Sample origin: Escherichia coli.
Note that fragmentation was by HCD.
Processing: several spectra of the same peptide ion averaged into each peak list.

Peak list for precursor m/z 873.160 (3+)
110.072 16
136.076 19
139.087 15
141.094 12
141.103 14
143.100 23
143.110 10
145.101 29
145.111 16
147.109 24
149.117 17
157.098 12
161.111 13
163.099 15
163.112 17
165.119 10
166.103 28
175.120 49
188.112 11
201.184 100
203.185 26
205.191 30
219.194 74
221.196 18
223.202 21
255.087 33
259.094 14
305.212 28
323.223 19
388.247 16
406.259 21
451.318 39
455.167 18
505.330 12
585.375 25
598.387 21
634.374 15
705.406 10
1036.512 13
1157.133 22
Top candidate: (+304.21)-TVEASEDK(+304.21)FTGFVFK(+304.21)
Conf.: high, 90%
Competing matches: none
Elemental formula: C100[13C]21H189N26[15N]3O34 | Bonds covered: 7 of 14 | Source protein: Peptide chain release factor RF3 (prfC, P0A7I4) | Protein's organism: Escherichia coli | Residues the ladder does not order: S5-D7, K8-V13
Matched peaks: 305.212 = intact tag | 406.259 = b1 | 451.318 = y1 | 505.330 = b2 | 598.387 = y2 | 634.374 = b3 | 705.406 = b4 | 1036.512 = b7